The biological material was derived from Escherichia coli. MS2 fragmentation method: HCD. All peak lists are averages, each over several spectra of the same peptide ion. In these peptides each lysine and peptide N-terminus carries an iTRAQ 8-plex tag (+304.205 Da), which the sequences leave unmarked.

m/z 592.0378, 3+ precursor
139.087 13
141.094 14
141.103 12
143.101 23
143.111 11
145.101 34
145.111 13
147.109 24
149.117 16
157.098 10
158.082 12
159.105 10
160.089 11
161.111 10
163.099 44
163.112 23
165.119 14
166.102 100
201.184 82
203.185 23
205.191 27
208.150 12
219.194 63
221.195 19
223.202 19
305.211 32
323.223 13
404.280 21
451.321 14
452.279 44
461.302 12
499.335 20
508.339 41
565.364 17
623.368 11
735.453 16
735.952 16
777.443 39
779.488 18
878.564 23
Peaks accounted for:
305.211	tag ion
451.321	y1
452.279	b1
499.335	b3^2
508.339	y2
565.364	b2
623.368	y3
777.443	y5
Call: FIKPGN(deam)GK (confidence 99%)
Elemental formula: C61[13C]21H136N19[15N]3O20 | Matched intensity: 22% | Cleavages seen: 6 of 7 | Species: Escherichia coli